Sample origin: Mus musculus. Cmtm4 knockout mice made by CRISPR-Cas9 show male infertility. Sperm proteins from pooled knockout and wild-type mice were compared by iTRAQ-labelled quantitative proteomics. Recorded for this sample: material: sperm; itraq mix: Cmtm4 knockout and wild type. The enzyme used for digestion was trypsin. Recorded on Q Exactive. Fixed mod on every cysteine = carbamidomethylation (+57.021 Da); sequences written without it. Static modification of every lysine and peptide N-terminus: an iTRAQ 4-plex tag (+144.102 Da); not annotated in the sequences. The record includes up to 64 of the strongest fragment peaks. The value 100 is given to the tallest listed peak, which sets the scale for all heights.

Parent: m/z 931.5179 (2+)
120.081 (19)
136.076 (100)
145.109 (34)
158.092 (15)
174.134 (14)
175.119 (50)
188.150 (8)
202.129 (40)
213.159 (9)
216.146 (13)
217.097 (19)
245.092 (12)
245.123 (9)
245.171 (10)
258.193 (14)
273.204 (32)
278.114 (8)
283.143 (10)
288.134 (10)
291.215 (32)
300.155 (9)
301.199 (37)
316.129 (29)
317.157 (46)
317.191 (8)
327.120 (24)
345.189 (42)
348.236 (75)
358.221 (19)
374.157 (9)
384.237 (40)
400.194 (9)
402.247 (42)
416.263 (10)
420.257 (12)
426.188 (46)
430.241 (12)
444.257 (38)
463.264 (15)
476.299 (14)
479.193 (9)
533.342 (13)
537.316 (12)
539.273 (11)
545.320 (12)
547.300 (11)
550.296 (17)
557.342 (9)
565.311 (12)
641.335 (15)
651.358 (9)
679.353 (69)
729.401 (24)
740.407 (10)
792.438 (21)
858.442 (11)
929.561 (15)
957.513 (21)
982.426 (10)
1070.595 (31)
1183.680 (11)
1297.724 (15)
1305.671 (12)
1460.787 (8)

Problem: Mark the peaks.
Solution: y1 at 175.119 | y6 at 729.401 | y7 at 858.442 | y8 at 957.513 | y9 at 1070.595 | y10 at 1183.680 | y11 at 1297.724 | y12 at 1460.787 | b1 at 202.129 | b2 at 301.199 | b3 at 402.247 | b4 at 565.311 | b5 at 679.353 | b6 at 792.438 | y1-NH3 at 158.092 | y3-NH3 at 400.194 | y5-NH3 at 641.335 | b3-H2O at 384.237 | b4-H2O at 547.300 | a1 at 174.134 | a2 at 273.204 | a4 at 537.316 | a5 at 651.358 | int(IV) at 213.159 | int(YN) at 278.114 | int(VEA) at 300.155 | Imm-Y at 136.076 | intact tag at 145.109

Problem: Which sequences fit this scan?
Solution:
* GVTYNIIVEALQNQR 99%

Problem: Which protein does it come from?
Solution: Fibronectin (Fn1, P11276), residues 2255 to 2269.

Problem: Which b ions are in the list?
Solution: b1, b2, b3, b4, b5 and b6.

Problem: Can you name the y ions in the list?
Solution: y1, y6, y7, y8, y9, y10, y11 and y12.

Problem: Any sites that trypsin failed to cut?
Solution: Zero.